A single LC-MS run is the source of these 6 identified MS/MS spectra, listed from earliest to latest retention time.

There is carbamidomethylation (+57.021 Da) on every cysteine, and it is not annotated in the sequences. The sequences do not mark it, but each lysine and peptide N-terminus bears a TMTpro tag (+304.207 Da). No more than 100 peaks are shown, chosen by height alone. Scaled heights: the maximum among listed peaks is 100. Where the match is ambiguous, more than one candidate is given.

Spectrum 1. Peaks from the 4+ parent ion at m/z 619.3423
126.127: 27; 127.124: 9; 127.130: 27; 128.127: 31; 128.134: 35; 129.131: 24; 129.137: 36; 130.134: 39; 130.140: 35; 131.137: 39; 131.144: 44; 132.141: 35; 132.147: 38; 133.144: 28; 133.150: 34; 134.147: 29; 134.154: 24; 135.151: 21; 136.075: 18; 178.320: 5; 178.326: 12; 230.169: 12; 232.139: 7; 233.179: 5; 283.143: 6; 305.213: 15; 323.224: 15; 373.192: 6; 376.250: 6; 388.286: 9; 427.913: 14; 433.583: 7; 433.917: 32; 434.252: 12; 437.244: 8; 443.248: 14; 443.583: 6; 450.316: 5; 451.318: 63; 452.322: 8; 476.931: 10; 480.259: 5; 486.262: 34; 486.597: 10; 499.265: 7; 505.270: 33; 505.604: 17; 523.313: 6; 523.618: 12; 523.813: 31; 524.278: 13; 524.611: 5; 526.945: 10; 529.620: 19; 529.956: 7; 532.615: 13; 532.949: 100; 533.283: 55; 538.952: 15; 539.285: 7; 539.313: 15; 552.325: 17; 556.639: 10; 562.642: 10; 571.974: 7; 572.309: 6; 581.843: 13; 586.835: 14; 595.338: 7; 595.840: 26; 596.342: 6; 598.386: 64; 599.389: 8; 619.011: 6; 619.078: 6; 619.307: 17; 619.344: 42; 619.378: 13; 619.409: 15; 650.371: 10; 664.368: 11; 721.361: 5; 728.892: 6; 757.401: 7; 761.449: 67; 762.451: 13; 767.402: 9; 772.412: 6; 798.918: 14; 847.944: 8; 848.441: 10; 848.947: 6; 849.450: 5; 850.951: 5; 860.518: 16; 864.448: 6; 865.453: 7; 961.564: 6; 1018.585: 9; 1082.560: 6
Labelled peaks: y1 (451.318), y2 (598.386), y3 (761.449), y4 (860.518), y5 (961.564), y6 (1018.585), b4²⁺ (523.813), b5²⁺ (552.325), b6²⁺ (595.840), b7²⁺ (664.368), b7³⁺ (443.248), b8²⁺ (728.892), b8³⁺ (486.262), b9²⁺ (757.401), b9³⁺ (505.270), b10³⁺ (538.952), b11³⁺ (571.974), b6-H2O²⁺ (586.835), b10-H2O²⁺ (798.918), p⁴⁺ (619.344), imm. Y (136.075), intact tag (305.213), reporter ion (126.127), reporter ion (127.124), reporter ion (127.130), reporter ion (128.127), reporter ion (128.134), reporter ion (129.131), reporter ion (129.137), reporter ion (130.134), reporter ion (130.140), reporter ion (131.137), reporter ion (131.144), reporter ion (132.141), reporter ion (132.147), reporter ion (133.144), reporter ion (133.150), reporter ion (134.147), reporter ion (134.154), reporter ion (135.151), b7³⁺ iso1 (443.583), y1 iso1 (452.322), b8³⁺ iso1 (486.597), b9³⁺ iso1 (505.604), b10³⁺ iso1 (539.285), b11³⁺ iso1 (572.309), b6²⁺ iso1 (596.342), y2 iso1 (599.389), y3 iso1 (762.451)
Sequence: GKHDGSHEGTVYFK [confident, 99%]
Explained intensity: 65%
From protein: Tubulin-specific chaperone E (TBCE, Q15813)
Order not shown by the fragments: G1-D4

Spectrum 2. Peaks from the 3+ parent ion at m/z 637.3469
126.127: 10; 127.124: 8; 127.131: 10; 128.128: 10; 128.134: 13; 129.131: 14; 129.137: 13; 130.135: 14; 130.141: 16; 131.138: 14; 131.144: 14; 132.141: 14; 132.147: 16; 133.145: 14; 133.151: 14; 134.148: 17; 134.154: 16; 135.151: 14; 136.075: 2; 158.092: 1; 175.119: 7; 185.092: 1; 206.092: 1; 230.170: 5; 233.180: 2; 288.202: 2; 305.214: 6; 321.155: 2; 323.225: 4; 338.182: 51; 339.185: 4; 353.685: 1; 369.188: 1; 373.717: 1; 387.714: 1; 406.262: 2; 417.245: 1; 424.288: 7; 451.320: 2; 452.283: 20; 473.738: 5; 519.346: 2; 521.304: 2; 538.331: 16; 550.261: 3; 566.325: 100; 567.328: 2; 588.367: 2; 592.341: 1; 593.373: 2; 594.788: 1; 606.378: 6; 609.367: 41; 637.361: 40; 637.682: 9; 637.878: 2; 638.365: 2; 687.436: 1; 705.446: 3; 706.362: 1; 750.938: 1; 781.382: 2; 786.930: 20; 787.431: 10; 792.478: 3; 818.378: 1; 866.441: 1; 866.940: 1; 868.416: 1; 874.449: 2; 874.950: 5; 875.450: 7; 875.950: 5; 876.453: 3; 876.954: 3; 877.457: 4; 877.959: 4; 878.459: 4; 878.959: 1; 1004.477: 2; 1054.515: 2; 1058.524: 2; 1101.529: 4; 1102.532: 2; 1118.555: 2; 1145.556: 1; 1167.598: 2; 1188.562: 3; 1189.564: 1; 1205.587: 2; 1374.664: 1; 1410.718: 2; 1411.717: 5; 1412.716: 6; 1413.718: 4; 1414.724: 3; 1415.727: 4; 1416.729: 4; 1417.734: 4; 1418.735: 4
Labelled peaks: y1 (175.119), y2 (338.182), y4 (550.261), y5 (706.362), y5²⁺ (353.685), y9 (1118.555), y10 (1205.587), b1 (406.262), b2 (519.346), b3 (606.378), b4 (705.446), b5 (792.478), b12²⁺ (786.930), y1-NH3 (158.092), y2-NH3 (321.155), y6-NH3 (818.378), y8-NH3 (1004.477), y9-NH3 (1101.529), y10-NH3 (1188.562), y10-NH3²⁺ (594.788), y12-NH3 (1374.664), b3-H2O (588.367), b4-H2O (687.436), RPD internal (369.188), imm. Y (136.075), intact tag (305.214), reporter ion (126.127), reporter ion (127.124), reporter ion (127.131), reporter ion (128.128), reporter ion (128.134), reporter ion (129.131), reporter ion (129.137), reporter ion (130.135), reporter ion (130.141), reporter ion (131.138), reporter ion (131.144), reporter ion (132.141), reporter ion (132.147), reporter ion (133.145), reporter ion (133.151), reporter ion (134.148), reporter ion (134.154), reporter ion (135.151), y2 iso1 (339.185), b12²⁺ iso1 (787.431), y9-NH3 iso1 (1102.532), y10-NH3 iso1 (1189.564)
Sequence: TLSVSPSVERPDYR [confident, 99%]
Explained intensity: 52%
From protein: Methionine synthase (MTR, Q99707)
Order not shown by the fragments: P6-E9, P11-D12

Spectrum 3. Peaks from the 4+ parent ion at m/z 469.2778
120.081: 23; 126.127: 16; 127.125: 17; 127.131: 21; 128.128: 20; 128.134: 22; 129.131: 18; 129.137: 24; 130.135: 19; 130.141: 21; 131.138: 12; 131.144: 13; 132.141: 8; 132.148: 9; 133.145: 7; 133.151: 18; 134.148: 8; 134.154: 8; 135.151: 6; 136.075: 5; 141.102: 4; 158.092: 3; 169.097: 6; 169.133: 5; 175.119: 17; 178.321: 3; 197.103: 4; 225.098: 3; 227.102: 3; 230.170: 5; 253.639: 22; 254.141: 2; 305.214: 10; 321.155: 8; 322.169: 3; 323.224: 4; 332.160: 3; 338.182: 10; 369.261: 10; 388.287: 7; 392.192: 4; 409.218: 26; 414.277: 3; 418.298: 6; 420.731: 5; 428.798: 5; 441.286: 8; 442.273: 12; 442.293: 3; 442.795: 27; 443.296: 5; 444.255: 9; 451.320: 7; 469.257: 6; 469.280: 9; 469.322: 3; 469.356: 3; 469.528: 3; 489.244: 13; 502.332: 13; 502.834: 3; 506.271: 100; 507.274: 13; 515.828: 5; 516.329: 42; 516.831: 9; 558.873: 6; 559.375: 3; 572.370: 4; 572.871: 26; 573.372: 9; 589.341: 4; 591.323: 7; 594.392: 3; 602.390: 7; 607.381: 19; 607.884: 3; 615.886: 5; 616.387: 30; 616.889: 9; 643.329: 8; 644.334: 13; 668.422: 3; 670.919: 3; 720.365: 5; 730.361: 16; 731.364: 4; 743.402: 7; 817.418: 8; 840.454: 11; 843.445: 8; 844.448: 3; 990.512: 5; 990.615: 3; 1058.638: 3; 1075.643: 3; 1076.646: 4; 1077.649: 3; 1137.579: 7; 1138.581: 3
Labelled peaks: y1 (175.119), y2 (338.182), y3 (409.218), y4 (506.271), y4²⁺ (253.639), y5 (643.329), y5²⁺ (322.169), y6 (730.361), y7 (843.445), y8 (990.512), y9 (1137.579), b1²⁺ (369.261), b2²⁺ (442.795), b3²⁺ (516.329), b4²⁺ (572.871), b5²⁺ (616.387), y1-NH3 (158.092), y2-NH3 (321.155), y3-NH3 (392.192), y4-NH3 (489.244), b5-H2O²⁺ (607.381), p⁴⁺ (469.280), PA-CO internal (141.102), PA internal (169.097), SH-CO internal (197.103), SH internal (225.098), PAY internal (332.160), imm. F (120.081), imm. Y (136.075), intact tag (305.214), reporter ion (126.127), reporter ion (127.125), reporter ion (127.131), reporter ion (128.128), reporter ion (128.134), reporter ion (129.131), reporter ion (129.137), reporter ion (130.135), reporter ion (130.141), reporter ion (131.138), reporter ion (131.144), reporter ion (132.141), reporter ion (132.148), reporter ion (133.145), reporter ion (133.151), reporter ion (134.148), reporter ion (134.154), reporter ion (135.151), y4²⁺ iso1 (254.141), b2²⁺ iso1 (443.296), p⁴⁺ iso1 (469.528), y4 iso1 (507.274), b3²⁺ iso1 (516.831), b4²⁺ iso1 (573.372), b5-H2O²⁺ iso1 (607.884), b5²⁺ iso1 (616.889), y6 iso1 (731.364), y7 iso1 (844.448), y9 iso1 (1138.581)
Sequence: KFFLSHPAYR [confident, 99%]
Explained intensity: 78%
Order not shown by the fragments: none
Apparently also in the isolation window: HFPEFPATR [z=3] - y4 (444.255), b2 (589.341), y5 (591.323), y6 (720.365), y7 (817.418)

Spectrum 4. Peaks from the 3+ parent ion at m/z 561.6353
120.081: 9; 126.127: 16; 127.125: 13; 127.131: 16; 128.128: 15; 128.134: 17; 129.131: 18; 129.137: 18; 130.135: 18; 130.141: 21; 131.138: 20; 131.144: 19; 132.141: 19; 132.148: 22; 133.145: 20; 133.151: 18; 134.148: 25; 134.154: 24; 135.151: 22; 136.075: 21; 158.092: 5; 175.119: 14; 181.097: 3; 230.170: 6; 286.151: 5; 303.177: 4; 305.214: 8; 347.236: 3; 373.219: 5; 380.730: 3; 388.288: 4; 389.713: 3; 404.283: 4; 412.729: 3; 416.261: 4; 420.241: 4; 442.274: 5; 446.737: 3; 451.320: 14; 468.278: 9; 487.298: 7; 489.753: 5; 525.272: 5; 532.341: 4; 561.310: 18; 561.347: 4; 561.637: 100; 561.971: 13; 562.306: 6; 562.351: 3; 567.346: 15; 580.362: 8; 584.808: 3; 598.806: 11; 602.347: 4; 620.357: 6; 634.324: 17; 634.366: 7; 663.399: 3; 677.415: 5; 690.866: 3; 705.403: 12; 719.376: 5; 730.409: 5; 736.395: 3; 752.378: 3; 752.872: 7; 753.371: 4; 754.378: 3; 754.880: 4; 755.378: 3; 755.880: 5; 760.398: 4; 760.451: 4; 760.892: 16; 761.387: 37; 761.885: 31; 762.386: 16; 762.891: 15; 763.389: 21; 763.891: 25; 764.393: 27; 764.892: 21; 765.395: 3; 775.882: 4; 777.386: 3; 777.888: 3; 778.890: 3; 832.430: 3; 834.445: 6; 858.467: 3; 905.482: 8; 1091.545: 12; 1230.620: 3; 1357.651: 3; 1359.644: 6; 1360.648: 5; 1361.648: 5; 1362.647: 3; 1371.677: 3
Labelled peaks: y1 (175.119), y3 (303.177), y4 (416.261), y5 (487.298), y6 (634.366), y7 (705.403), y8 (834.445), y9 (905.482), y11 (1091.545), b4²⁺ (389.713), b6²⁺ (489.753), b7²⁺ (525.272), b8²⁺ (598.806), b9²⁺ (634.324), b10²⁺ (690.866), b11²⁺ (719.376), y1-NH3 (158.092), y3-NH3 (286.151), y12-NH3 (1230.620), b4-NH3 (761.387), b5-NH3 (832.430), p³⁺ (561.637), imm. F (120.081), intact tag (305.214), reporter ion (126.127), reporter ion (127.125), reporter ion (127.131), reporter ion (128.128), reporter ion (128.134), reporter ion (129.131), reporter ion (129.137), reporter ion (130.135), reporter ion (130.141), reporter ion (131.138), reporter ion (131.144), reporter ion (132.141), reporter ion (132.148), reporter ion (133.145), reporter ion (133.151), reporter ion (134.148), reporter ion (134.154), reporter ion (135.151), p³⁺ iso1 (561.971), p³⁺ iso2 (562.306), b4-NH3 iso1 (762.386)
Sequence: MRGEAEAFAIGAR [confident, 99%]
Explained intensity: 62%
From protein: Flotillin-1 (FLOT1, O75955)
Order not shown by the fragments: M1-R2, G3-E4

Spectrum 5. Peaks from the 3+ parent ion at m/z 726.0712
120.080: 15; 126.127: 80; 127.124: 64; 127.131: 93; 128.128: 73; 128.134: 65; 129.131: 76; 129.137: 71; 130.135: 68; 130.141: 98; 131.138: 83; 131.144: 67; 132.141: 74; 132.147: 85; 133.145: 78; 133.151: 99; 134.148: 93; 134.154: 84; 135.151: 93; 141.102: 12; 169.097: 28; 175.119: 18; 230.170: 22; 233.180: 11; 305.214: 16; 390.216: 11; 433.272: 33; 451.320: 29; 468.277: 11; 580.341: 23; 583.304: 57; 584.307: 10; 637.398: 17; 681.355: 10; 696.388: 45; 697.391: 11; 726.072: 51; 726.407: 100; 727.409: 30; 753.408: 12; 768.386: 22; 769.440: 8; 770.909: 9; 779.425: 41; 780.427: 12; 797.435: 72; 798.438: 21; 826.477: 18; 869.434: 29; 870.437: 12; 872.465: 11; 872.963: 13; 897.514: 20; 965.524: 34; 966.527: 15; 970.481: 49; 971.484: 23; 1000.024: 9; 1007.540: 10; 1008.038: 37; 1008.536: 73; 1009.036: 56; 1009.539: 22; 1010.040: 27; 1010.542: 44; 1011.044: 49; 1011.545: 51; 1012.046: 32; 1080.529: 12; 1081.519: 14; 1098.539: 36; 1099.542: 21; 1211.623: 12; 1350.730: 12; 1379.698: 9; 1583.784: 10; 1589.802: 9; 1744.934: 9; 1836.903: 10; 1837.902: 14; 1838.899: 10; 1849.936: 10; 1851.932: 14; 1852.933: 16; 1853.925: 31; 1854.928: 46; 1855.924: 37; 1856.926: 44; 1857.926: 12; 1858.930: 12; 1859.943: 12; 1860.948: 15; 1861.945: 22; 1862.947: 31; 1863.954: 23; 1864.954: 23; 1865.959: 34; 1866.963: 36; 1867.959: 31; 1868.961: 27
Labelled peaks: y1 (451.320), y2 (637.398), y8 (1350.730), y11²⁺ (872.465), b1 (433.272), b2 (580.341), b4 (826.477), b5 (897.514), p³⁺ (726.072), imm. F (120.080), intact tag (305.214), reporter ion (126.127), reporter ion (127.124), reporter ion (127.131), reporter ion (128.128), reporter ion (128.134), reporter ion (129.131), reporter ion (129.137), reporter ion (130.135), reporter ion (130.141), reporter ion (131.138), reporter ion (131.144), reporter ion (132.141), reporter ion (132.147), reporter ion (133.145), reporter ion (133.151), reporter ion (134.148), reporter ion (134.154), reporter ion (135.151), p³⁺ iso1 (726.407), y11²⁺ iso1 (872.963)
Sequence: QFFVAVEREEWK [confident, 99%]
Explained intensity: 52%
From protein: Eukaryotic initiation factor 4A-III (EIF4A3, P38919)
Order not shown by the fragments: F3-V4, V6-E10

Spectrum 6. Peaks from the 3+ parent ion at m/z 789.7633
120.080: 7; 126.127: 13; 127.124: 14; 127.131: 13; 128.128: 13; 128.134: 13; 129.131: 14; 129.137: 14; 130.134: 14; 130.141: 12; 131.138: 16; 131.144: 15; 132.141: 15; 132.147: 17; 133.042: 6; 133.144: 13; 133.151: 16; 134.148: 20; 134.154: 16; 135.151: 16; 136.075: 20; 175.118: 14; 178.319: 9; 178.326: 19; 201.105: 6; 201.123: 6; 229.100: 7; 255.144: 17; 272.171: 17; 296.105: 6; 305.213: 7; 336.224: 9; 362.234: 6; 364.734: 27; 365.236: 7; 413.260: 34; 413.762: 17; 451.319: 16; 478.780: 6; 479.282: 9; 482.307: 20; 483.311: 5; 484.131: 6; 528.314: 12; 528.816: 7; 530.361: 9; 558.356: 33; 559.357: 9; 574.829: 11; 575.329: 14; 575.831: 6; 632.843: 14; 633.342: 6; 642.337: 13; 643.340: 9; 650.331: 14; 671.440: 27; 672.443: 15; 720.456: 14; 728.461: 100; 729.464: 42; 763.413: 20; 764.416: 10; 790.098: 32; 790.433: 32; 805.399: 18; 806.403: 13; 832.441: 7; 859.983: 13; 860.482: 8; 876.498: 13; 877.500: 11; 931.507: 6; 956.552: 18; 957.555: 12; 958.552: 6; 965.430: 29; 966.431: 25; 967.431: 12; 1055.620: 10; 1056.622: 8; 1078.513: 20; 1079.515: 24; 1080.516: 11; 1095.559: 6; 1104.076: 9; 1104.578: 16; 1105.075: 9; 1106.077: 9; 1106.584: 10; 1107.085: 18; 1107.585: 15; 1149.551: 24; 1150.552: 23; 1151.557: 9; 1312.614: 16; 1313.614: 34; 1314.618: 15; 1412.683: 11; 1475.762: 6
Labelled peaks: y1 (175.118), y10²⁺ (574.829), b3 (650.331), b4 (763.413), b5 (876.498), y7-NH3 (832.441), y8-NH3 (931.507), imm. F (120.080), intact tag (305.213), reporter ion (126.127), reporter ion (127.124), reporter ion (127.131), reporter ion (128.128), reporter ion (128.134), reporter ion (129.131), reporter ion (129.137), reporter ion (130.134), reporter ion (130.141), reporter ion (131.138), reporter ion (131.144), reporter ion (132.141), reporter ion (132.147), reporter ion (133.144), reporter ion (133.151), reporter ion (134.148), reporter ion (134.154), reporter ion (135.151), y10²⁺ iso1 (575.329), y10²⁺ iso2 (575.831), b4 iso1 (764.416), b5 iso1 (877.500)
Sequence: ETDLLLDDSLVSIFGNRR [fairly confident, 90%]
Explained intensity: 27%
From protein: Peroxiredoxin-5, mitochondrial (PRDX5, P30044)
Order not shown by the fragments: E1-D3, L6-D8, S9-R17

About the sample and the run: Derived from Homo sapiens. The study tests whether the multi-kinase inhibitor Regorafenib acts through DHODH inhibition in neuroblastoma. Proteomes of SK-N-BE(2)C cells treated with Regorafenib or DMSO were compared with DHODH shRNA knockdown and LacZ control cells, three biological replicates each. All samples were multiplexed in one TMTpro 18-plex set and fractionated. Digestion was done with trypsin. MS instrument: Orbitrap Fusion Lumos | fragmentation: HCD.